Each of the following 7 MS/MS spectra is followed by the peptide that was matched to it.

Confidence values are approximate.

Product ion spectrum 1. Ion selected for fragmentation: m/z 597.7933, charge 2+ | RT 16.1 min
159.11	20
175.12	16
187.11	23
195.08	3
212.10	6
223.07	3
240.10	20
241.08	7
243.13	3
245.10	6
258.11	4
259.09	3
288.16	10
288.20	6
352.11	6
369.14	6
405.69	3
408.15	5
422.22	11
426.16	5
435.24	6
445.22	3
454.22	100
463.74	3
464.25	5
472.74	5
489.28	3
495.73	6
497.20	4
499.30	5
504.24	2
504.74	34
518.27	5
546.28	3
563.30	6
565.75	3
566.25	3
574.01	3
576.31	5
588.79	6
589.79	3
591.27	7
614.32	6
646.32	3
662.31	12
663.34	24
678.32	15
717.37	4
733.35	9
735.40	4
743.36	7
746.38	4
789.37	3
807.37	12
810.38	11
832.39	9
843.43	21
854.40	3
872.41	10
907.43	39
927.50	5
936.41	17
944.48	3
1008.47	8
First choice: SVTPM[+15.9949]SSSQVR (very strong, 99%)
Peak labels:
159.11	20 a2+
175.12	16 y1+
187.11	23 b2+
195.08	3 ?
212.10	6 ?
223.07	3 ?
240.10	20 ?
241.08	7 ?
243.13	3 ?
245.10	6 int(PM[+15.9949])
258.11	4 ?
259.09	3 ?
288.16	10 b3+
288.20	6 ?
352.11	6 ?
369.14	6 ?
405.69	3 y7++
408.15	5 ?
422.22	11 y8-CH4SO++
426.16	5 ?
435.24	6 ?
445.22	3 y8-H2O++
454.22	100 y8++
463.74	3 ?
464.25	5 ?
472.74	5 y9-CH4SO++
489.28	3 y4+
495.73	6 y9-H2O++
497.20	4 ?
499.30	5 ?
504.24	2 ?
504.74	34 y9++
518.27	5 ?
546.28	3 ?
563.30	6 ?
565.75	3 ?
566.25	3 ?
574.01	3 ?
576.31	5 y5+
588.79	6 p-H2O++
589.79	3 ?
591.27	7 ?
614.32	6 ?
646.32	3 ?
662.31	12 ?
663.34	24 y6+
678.32	15 ?
717.37	4 ?
733.35	9 ?
735.40	4 ?
743.36	7 ?
746.38	4 y7-CH4SO+
789.37	3 ?
807.37	12 ?
810.38	11 y7+
832.39	9 ?
843.43	21 y8-CH4SO+
854.40	3 ?
872.41	10 ?
907.43	39 y8+
927.50	5 ?
936.41	17 ?
944.48	3 y9-CH4SO+
1008.47	8 y9+

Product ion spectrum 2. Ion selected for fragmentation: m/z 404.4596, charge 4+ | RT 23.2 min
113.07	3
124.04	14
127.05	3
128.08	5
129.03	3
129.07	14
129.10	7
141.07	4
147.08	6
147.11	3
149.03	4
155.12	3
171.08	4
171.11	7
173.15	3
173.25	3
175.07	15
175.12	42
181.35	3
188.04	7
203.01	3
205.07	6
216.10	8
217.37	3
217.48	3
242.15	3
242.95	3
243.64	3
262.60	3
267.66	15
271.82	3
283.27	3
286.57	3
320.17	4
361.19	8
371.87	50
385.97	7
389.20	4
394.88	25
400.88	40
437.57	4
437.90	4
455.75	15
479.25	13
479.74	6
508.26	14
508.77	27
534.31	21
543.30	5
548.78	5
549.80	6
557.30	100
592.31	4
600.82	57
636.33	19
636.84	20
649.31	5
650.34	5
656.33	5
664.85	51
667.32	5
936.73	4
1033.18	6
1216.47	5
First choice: [+42.0106]-MLGASPNRPDSSGKR (very strong, 99%)
Peak labels:
113.07	3 ?
124.04	14 ?
127.05	3 ?
128.08	5 ?
129.03	3 ?
129.07	14 int(GA)
129.10	7 ?
141.07	4 ?
147.08	6 int(SS-CO)
147.11	3 ?
149.03	4 ?
155.12	3 ?
171.08	4 ?
171.11	7 int(LG)
173.15	3 ?
173.25	3 ?
175.07	15 int(SS)
175.12	42 y1+
181.35	3 ?
188.04	7 ?
203.01	3 ?
205.07	6 ?
216.10	8 int(GAS)
217.37	3 ?
217.48	3 ?
242.15	3 int(LGA)
242.95	3 ?
243.64	3 ?
262.60	3 ?
267.66	15 y5++
271.82	3 ?
283.27	3 ?
286.57	3 ?
320.17	4 ?
361.19	8 ?
371.87	50 y10+++
385.97	7 ?
389.20	4 ?
394.88	25 ?
400.88	40 y11+++
437.57	4 ?
437.90	4 ?
455.75	15 ?
479.25	13 ?
479.74	6 ?
508.26	14 ?
508.77	27 y9++
534.31	21 y5+
543.30	5 ?
548.78	5 y10-NH3++
549.80	6 ?
557.30	100 y10++
592.31	4 y11-NH3++
600.82	57 y11++
636.33	19 y12++
636.84	20 y12++ isotope
649.31	5 ?
650.34	5 ?
656.33	5 y13-NH3++
664.85	51 y13++
667.32	5 int(PNRPDS)
936.73	4 ?
1033.18	6 ?
1216.47	5 ?

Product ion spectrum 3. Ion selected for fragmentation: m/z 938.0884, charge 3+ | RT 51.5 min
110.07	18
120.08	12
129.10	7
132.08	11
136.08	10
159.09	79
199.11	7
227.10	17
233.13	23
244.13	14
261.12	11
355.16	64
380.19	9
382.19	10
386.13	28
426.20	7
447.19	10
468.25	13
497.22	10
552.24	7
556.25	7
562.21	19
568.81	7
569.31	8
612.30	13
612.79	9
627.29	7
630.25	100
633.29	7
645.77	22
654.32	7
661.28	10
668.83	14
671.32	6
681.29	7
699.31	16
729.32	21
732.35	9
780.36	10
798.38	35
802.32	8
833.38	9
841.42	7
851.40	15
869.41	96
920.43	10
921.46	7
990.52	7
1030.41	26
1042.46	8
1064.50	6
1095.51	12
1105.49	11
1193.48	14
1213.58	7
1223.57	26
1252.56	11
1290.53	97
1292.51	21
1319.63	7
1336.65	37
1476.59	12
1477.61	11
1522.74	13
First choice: ELHGDFVAPEQLWPYGEDVPFHDD (very strong, 99%)
Peak labels:
110.07	18 immonium H
120.08	12 immonium F
129.10	7 ?
132.08	11 ?
136.08	10 immonium Y
159.09	79 immonium W
199.11	7 int(PE-CO)
227.10	17 int(PE)
233.13	23 int(PY-CO)
244.13	14 ?
261.12	11 int(PY)
355.16	64 int(PEQ)
380.19	9 b3+
382.19	10 int(PFH)
386.13	28 y3+
426.20	7 int(APEQ)
447.19	10 int(PYGE)
468.25	13 int(PEQL)
497.22	10 int(PFHD)
552.24	7 b5+
556.25	7 ?
562.21	19 int(PYGED)
568.81	7 ?
569.31	8 ?
612.30	13 b11++
612.79	9 ?
627.29	7 ?
630.25	100 y5+
633.29	7 ?
645.77	22 y11++
654.32	7 int(PEQLW)
661.28	10 int(PYGEDV)
668.83	14 b12++
671.32	6 a6+
681.29	7 b6-H2O+
699.31	16 b6+
729.32	21 y6+
732.35	9 ?
780.36	10 b7-H2O+
798.38	35 b7+
802.32	8 ?
833.38	9 ?
841.42	7 a8+
851.40	15 b8-H2O+
869.41	96 b8+
920.43	10 b16++
921.46	7 ?
990.52	7 ?
1030.41	26 y9+
1042.46	8 b18++
1064.50	6 ?
1095.51	12 b10+
1105.49	11 ?
1193.48	14 y10+
1213.58	7 ?
1223.57	26 b11+
1252.56	11 ?
1290.53	97 y11+
1292.51	21 ?
1319.63	7 b12-NH3+
1336.65	37 b12+
1476.59	12 y12+
1477.61	11 ?
1522.74	13 b13+

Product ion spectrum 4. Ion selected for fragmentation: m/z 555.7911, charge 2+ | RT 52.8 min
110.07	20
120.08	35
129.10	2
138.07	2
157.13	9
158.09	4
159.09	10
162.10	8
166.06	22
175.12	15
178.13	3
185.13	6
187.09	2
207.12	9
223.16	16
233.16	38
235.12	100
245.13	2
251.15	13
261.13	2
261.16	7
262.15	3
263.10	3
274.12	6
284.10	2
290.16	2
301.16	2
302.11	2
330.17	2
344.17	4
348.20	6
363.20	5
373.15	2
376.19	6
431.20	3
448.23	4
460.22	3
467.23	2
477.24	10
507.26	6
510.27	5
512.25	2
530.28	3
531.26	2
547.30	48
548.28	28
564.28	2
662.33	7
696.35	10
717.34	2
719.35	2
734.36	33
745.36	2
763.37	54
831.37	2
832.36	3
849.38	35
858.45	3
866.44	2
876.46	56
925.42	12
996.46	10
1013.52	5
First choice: PHITDVSWR (strong, 90%)
Peak labels:
110.07	20 immonium H
120.08	35 ?
129.10	2 ?
138.07	2 ?
157.13	9 ?
158.09	4 y1-NH3+
159.09	10 immonium W
162.10	8 ?
166.06	22 ?
175.12	15 y1+
178.13	3 ?
185.13	6 ?
187.09	2 ?
207.12	9 a2+
223.16	16 int(HI-CO)
233.16	38 ?
235.12	100 b2+
245.13	2 ?
251.15	13 int(HI)
261.13	2 ?
261.16	7 ?
262.15	3 ?
263.10	3 ?
274.12	6 int(SW)
284.10	2 ?
290.16	2 ?
301.16	2 ?
302.11	2 ?
330.17	2 int(ITD)
344.17	4 y2-NH3+
348.20	6 b3+
363.20	5 ?
373.15	2 ?
376.19	6 ?
431.20	3 y3-NH3+
448.23	4 y3+
460.22	3 ?
467.23	2 int(HITD)
477.24	10 ?
507.26	6 y8++
510.27	5 ?
512.25	2 ?
530.28	3 y4-NH3+
531.26	2 ?
547.30	48 y4+
548.28	28 ?
564.28	2 b5+
662.33	7 y5+
696.35	10 ?
717.34	2 ?
719.35	2 ?
734.36	33 ?
745.36	2 y6-H2O+
763.37	54 y6+
831.37	2 ?
832.36	3 ?
849.38	35 ?
858.45	3 y7-H2O+
866.44	2 ?
876.46	56 y7+
925.42	12 ?
996.46	10 ?
1013.52	5 y8+

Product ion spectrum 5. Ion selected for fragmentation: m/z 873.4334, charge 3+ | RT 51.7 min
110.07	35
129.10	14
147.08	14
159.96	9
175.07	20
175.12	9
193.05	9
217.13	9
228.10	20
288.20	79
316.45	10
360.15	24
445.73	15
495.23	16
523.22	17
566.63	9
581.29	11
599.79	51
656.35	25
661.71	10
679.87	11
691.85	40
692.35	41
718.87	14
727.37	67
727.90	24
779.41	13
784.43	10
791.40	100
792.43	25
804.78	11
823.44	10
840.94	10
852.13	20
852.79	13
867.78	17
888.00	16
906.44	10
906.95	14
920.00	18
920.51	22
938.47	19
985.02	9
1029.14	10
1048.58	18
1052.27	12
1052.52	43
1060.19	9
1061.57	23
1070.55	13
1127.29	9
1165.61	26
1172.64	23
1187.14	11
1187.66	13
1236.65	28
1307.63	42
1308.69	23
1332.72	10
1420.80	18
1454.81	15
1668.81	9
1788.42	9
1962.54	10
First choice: SSANYEKPALHLAALNM[+15.9949]PFSGDIR (strong, 90%)
Peak labels:
110.07	35 immonium H
129.10	14 ?
147.08	14 a2+
159.96	9 ?
175.07	20 b2+
175.12	9 y1+
193.05	9 ?
217.13	9 ?
228.10	20 b3-H2O+
288.20	79 y2+
316.45	10 ?
360.15	24 b4+
445.73	15 ?
495.23	16 ?
523.22	17 b5+
566.63	9 ?
581.29	11 ?
599.79	51 b11++
656.35	25 b12++
661.71	10 ?
679.87	11 ?
691.85	40 b13++
692.35	41 b13++ isotope
718.87	14 b14-NH3++
727.37	67 b14++
727.90	24 ?
779.41	13 ?
784.43	10 ?
791.40	100 y7+
792.43	25 ?
804.78	11 ?
823.44	10 ?
840.94	10 b16++
852.13	20 ?
852.79	13 ?
867.78	17 ?
888.00	16 ?
906.44	10 ?
906.95	14 ?
920.00	18 ?
920.51	22 ?
938.47	19 ?
985.02	9 ?
1029.14	10 ?
1048.58	18 ?
1052.27	12 ?
1052.52	43 ?
1060.19	9 ?
1061.57	23 ?
1070.55	13 ?
1127.29	9 ?
1165.61	26 ?
1172.64	23 ?
1187.14	11 ?
1187.66	13 ?
1236.65	28 ?
1307.63	42 y12+
1308.69	23 ?
1332.72	10 ?
1420.80	18 ?
1454.81	15 ?
1668.81	9 ?
1788.42	9 ?
1962.54	10 ?

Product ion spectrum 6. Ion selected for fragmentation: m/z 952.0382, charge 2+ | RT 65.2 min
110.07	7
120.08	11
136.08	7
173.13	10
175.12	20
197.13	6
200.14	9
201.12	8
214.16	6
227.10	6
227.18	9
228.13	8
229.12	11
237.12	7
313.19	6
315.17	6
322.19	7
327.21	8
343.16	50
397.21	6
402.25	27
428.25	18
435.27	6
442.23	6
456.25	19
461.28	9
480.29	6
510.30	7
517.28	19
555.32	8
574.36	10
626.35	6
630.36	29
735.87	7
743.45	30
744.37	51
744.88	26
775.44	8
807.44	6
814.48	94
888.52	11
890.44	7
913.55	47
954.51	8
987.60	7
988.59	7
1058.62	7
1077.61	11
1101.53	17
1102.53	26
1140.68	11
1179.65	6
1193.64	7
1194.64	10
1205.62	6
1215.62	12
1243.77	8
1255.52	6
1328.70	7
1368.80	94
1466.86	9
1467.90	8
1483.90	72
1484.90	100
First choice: [+43.0058]-SIYKLDNLVAILDINR (strong, 85%)
Peak labels:
110.07	7 ?
120.08	11 ?
136.08	7 immonium Y
173.13	10 ?
175.12	20 y1+
197.13	6 ?
200.14	9 ?
201.12	8 ?
214.16	6 ?
227.10	6 ?
227.18	9 ?
228.13	8 ?
229.12	11 ?
237.12	7 ?
313.19	6 ?
315.17	6 ?
322.19	7 ?
327.21	8 int(NLV)
343.16	50 int(LDN)
397.21	6 ?
402.25	27 y3+
428.25	18 ?
435.27	6 ?
442.23	6 int(DNLV)
456.25	19 int(LDNL)
461.28	9 ?
480.29	6 ?
510.30	7 ?
517.28	19 y4+
555.32	8 ?
574.36	10 ?
626.35	6 ?
630.36	29 y5+
735.87	7 ?
743.45	30 y6+
744.37	51 ?
744.88	26 ?
775.44	8 ?
807.44	6 ?
814.48	94 y7+
888.52	11 ?
890.44	7 ?
913.55	47 y8+
954.51	8 ?
987.60	7 ?
988.59	7 ?
1058.62	7 ?
1077.61	11 ?
1101.53	17 ?
1102.53	26 ?
1140.68	11 y10+
1179.65	6 ?
1193.64	7 ?
1194.64	10 ?
1205.62	6 ?
1215.62	12 ?
1243.77	8 ?
1255.52	6 ?
1328.70	7 ?
1368.80	94 y12+
1466.86	9 ?
1467.90	8 ?
1483.90	72 ?
1484.90	100 ?

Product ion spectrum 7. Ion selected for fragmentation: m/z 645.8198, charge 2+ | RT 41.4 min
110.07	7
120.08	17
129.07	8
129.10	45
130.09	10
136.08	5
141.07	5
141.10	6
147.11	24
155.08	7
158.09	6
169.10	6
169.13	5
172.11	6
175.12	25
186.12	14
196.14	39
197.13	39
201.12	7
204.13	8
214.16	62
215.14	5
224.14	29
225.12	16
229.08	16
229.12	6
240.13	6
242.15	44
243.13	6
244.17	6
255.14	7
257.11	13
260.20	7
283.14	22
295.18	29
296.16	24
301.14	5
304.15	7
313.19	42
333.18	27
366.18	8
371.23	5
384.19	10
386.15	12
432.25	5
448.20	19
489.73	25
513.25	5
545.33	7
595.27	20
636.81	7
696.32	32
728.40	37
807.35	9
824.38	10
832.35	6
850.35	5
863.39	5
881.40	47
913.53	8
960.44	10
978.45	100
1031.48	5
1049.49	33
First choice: QLAPGQTFDGEK (very strong, 98%)
Peak labels:
110.07	7 ?
120.08	17 immonium F
129.07	8 ?
129.10	45 y1-H2O+
130.09	10 y1-NH3+
136.08	5 ?
141.07	5 ?
141.10	6 int(AP-CO)
147.11	24 y1+
155.08	7 int(PG)
158.09	6 ?
169.10	6 int(AP)
169.13	5 ?
172.11	6 ?
175.12	25 ?
186.12	14 ?
196.14	39 ?
197.13	39 ?
201.12	7 ?
204.13	8 ?
214.16	62 a2+
215.14	5 ?
224.14	29 b2-H2O+
225.12	16 b2-NH3+
229.08	16 ?
229.12	6 ?
240.13	6 ?
242.15	44 b2+
243.13	6 ?
244.17	6 ?
255.14	7 ?
257.11	13 ?
260.20	7 ?
283.14	22 int(PGQ)
295.18	29 b3-H2O+
296.16	24 b3-NH3+
301.14	5 ?
304.15	7 ?
313.19	42 b3+
333.18	27 y3+
366.18	8 ?
371.23	5 ?
384.19	10 int(PGQT)
386.15	12 ?
432.25	5 ?
448.20	19 y4+
489.73	25 y9++
513.25	5 ?
545.33	7 ?
595.27	20 y5+
636.81	7 p-H2O++
696.32	32 y6+
728.40	37 ?
807.35	9 y7-NH3+
824.38	10 y7+
832.35	6 ?
850.35	5 ?
863.39	5 y8-H2O+
881.40	47 y8+
913.53	8 ?
960.44	10 y9-H2O+
978.45	100 y9+
1031.48	5 y10-H2O+
1049.49	33 y10+

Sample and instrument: The biological source of the sample is Homo sapiens. Which fragmentation method? HCD.